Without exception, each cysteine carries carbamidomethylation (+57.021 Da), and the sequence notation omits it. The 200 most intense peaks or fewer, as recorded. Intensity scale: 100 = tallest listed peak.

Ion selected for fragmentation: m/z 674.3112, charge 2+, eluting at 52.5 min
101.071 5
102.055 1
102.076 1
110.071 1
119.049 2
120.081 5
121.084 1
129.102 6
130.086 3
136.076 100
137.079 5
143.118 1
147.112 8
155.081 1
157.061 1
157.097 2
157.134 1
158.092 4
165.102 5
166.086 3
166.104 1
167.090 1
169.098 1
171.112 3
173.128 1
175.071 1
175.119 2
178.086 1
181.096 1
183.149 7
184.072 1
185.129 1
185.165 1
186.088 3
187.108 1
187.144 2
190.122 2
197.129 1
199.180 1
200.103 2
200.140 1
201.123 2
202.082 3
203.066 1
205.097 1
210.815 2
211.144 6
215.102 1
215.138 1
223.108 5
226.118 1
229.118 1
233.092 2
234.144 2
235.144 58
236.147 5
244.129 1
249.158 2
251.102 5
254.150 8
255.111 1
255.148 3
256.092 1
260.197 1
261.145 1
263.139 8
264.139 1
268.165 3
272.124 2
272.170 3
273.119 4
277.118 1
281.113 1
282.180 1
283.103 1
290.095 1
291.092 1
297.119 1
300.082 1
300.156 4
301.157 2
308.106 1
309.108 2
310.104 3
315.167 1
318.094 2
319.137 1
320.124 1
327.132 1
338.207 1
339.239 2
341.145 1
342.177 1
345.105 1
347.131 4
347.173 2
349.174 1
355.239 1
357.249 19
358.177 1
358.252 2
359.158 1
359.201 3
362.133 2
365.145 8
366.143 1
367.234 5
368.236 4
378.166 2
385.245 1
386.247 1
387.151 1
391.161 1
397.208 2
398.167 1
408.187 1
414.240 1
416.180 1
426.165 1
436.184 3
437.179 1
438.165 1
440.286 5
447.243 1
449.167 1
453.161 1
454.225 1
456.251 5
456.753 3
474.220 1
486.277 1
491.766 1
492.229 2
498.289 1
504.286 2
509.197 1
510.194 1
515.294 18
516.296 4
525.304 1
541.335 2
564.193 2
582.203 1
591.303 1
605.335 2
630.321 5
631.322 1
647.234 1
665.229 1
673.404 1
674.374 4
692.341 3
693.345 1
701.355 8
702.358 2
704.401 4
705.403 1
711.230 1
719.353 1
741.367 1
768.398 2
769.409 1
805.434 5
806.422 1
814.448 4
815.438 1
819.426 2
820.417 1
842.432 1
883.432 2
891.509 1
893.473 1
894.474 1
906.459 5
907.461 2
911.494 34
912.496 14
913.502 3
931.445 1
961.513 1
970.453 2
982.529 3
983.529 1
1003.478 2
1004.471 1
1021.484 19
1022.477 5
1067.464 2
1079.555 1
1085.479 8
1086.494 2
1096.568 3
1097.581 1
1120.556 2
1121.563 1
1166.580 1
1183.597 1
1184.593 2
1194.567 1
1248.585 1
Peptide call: YVDSDYTM(ox)PIK
P(correct): 0.99
Other possibilities: -
Modifications: oxidation on M8
Molecular formula: C60H90N12O21S
Monoisotopic mass: 1346.6064 Da
Bond coverage: 9 of 10
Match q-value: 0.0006
Order not shown by the fragments: Y1-V2
Annotated peaks: 136.076: imm. Y, 235.144: a2, 1021.484: y9-64, 357.249: y3, 147.112: y1, 1085.479: y9, 263.139: b2, 183.149: int PI-28, 129.102: y1-18, 211.144: int PI, 440.286: y4-64, 1022.477: y9-64 M+1, 137.079: imm. Y M+1, 906.459: y8-64, 236.147: a2 M+1, 704.401: y6-64, 130.086: y1-17, 970.453: y8, 819.426: y7-64, 605.335: y5, 768.398: y6, 541.335: y5-64, 378.166: b3, 1120.556: y10-64, 339.239: y3-18, 504.286: y4, 358.252: y3 M+1, 318.094: int DSD, 1086.494: y9 M+1, 1067.464: y9-18, 907.461: y8-64 M+1, 883.432: y7, 820.417: y7-64 M+1, 705.403: y6-64 M+1, 358.177: int M(ox)PI, 260.197: y2, 215.102: int VD, 175.071: int DS-28, 203.066: int DS, 769.409: y6 M+1, 1121.563: y10-64 M+1, 187.108: int VD-28, 300.082: int DSD-18, 264.139: b2 M+1, 486.277: y4-18

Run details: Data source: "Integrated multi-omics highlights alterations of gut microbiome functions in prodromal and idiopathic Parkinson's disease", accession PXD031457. The sample: organism: human gut metagenome; material: feces. Digestion of the proteins employed trypsin. The instrument used was Q Exactive HF.